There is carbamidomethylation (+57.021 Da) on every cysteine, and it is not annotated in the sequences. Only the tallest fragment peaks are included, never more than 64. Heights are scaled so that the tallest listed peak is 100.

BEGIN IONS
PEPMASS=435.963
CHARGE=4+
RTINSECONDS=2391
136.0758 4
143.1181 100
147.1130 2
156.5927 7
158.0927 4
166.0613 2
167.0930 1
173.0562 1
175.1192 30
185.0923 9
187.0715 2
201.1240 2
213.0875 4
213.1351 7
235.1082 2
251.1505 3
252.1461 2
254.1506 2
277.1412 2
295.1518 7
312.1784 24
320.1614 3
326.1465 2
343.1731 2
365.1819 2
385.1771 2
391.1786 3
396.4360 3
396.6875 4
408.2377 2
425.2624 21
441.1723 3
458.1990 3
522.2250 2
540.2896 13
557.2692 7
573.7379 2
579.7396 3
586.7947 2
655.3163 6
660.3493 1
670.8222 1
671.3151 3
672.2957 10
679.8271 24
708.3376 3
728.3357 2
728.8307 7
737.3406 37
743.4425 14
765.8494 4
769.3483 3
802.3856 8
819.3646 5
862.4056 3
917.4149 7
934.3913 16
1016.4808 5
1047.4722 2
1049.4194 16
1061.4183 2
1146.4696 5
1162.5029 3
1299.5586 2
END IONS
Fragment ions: 175.1192 = y1, 312.1784 = y2, 156.5927 = y2²⁺, 425.2624 = y3, 213.1351 = y3²⁺, 540.2896 = y4, 655.3163 = y5, 802.3856 = y6, 917.4149 = y7, 1016.4808 = y8, 586.7947 = y9²⁺, 679.8271 = y11²⁺, 254.1506 = b2, 158.0927 = y1-NH3, 295.1518 = y2-NH3, 408.2377 = y3-NH3, 670.8222 = y11-H2O²⁺, 671.3151 = y11-NH3²⁺, 365.1819 = b3-H2O, 708.3376 = b6-NH3, 1299.5586 = b11-NH3, 343.1731 = internal-GER
Candidate: (carb)-IPEGERVDFDDIHR
Confidence in the match: near certain, 99%
Formula: C74H113N23O26
Theoretical neutral mass: 1739.8227 Da
Cleavages seen: 11 of 13
Species: Homo sapiens
Order not fixed by the main ion series: I1-P2, G4-E5

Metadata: Organism: Homo sapiens. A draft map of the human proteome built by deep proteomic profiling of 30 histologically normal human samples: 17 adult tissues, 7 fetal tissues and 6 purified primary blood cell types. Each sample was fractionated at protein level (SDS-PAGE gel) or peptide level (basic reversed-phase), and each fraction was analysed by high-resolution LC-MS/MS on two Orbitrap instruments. Sample details: clinical group: histologically normal; time: fetal; material: heart; extract: SDS-PAGE gel protein fractionation; method: gel fractionation, LTQ Orbitrap Velos; fraction: 17. Digestion: trypsin. Precursor fragmentation: HCD.